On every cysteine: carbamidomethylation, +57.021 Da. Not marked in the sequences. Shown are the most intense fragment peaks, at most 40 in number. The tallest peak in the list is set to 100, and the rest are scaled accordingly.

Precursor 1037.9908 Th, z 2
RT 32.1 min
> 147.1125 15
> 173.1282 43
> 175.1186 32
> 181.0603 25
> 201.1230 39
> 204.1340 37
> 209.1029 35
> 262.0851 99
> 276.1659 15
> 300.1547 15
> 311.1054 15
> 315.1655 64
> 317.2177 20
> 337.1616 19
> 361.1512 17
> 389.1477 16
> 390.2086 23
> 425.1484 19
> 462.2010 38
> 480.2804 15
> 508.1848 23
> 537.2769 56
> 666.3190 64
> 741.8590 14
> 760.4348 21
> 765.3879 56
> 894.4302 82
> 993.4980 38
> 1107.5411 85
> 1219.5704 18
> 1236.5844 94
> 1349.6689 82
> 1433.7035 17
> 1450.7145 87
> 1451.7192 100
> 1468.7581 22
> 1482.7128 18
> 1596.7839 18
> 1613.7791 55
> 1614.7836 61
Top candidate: TVNM(+15.99)YTLENVEVEFNTR, probability 0.99
Molecular formula: C89H139N23O32S; Precursor mass error: -0.3 ppm; Matched intensity: 78%; Protein: Chorismate synthase (aroC, A3DDD8); Residues: 333-349; Observed mass: 2073.967 Da; Stretches of unproven order: T1-V2
Fragment annotation: 173.1282: a2 | 175.1186: y1 | 201.1230: b2 | 262.0851: internal NM(+15.99) | 276.1659: y2 | 311.1054: internal M(+15.99)Y | 315.1655: b3 | 361.1512: internal VNM(+15.99) | 390.2086: y3 | 425.1484: internal NM(+15.99)Y | 462.2010: b4 | 537.2769: y4 | 666.3190: y5 | 765.3879: y6 | 894.4302: y7 | 993.4980: y8 | 1107.5411: y9 | 1236.5844: y10 | 1349.6689: y11 | 1450.7145: y12 | 1451.7192: y12 iso1 | 1613.7791: y13 | 1614.7836: y13 iso1

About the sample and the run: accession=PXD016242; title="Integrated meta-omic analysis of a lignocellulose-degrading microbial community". Sample details: organism: SEM1b microbial consortium (Ruminiclostridium thermocellum, Coprothermobacter proteolyticus, Methanothermobacter thermautotrophicus and others); material: cells from culture; medium: spruce cellulose medium; time: 18 h. The protein sample was treated with trypsin for digestion. Setup: Q Exactive, HCD.